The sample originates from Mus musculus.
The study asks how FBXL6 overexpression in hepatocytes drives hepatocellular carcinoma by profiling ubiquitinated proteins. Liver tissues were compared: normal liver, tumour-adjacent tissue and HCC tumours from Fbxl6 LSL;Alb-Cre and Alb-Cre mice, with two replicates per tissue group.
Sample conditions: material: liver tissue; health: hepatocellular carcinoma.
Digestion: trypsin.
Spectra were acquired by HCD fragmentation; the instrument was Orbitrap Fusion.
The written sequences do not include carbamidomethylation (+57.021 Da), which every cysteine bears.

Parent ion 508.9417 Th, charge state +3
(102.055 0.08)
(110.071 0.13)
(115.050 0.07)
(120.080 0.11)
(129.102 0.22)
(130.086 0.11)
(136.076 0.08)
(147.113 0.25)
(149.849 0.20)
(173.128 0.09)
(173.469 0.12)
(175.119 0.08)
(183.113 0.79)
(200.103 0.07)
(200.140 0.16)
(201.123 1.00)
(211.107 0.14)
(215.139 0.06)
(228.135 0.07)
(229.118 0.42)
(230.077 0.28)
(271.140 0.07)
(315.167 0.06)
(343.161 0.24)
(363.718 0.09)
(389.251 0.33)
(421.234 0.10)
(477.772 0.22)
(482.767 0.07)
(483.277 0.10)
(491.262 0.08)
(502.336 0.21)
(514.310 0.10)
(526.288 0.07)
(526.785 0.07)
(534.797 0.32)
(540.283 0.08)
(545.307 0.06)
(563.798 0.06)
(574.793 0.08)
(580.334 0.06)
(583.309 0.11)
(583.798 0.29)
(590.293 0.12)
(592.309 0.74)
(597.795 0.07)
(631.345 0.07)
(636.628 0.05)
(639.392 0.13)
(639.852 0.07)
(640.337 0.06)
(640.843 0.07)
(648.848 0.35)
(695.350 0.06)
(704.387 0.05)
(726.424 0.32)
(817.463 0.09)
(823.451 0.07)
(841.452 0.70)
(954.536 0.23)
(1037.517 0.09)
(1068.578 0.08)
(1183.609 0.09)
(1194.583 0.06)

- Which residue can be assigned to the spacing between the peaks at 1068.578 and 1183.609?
  Taking the difference yields 115.031, in agreement with aspartate (D), residue mass 115.027.

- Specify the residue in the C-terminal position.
  K, that is, lysine.

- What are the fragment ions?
  y1 +K: 147.113
y2 +K(+114.04): 389.251
y3 +L: 502.336
y4 +H: 639.392
y5 +S: 726.424
y5++: 363.718
y6 +D: 841.452
y6++: 421.234
y7 +L: 954.536
y7++: 477.772
y8 +N: 1068.578
y8++: 534.797
y9 +D: 1183.609
y9++: 592.309
y10++ +L: 648.848
b2 +EV: 229.118
y1-H2O: 129.102
y1-NH3: 130.086
y6-H2O: 823.451
y9-H2O++: 583.309
y9-NH3++: 583.798
y10-H2O++: 639.852
y10-NH3++: 640.337
b2-H2O: 211.107
a1: 102.055
a2: 201.123
internal NL-CO: 200.140
internal NL: 228.135
internal DN: 230.077
internal LDN: 343.161
Imm-H: 110.071
y10-NH3++ 13C: 640.843

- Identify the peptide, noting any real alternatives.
  EVLDNLDSHLK(+114.04)K (0.90)

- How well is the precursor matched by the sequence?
  Theory gives m/z 508.9387; the error is then +5.8 ppm.

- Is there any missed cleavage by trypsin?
  Missed sites: 0.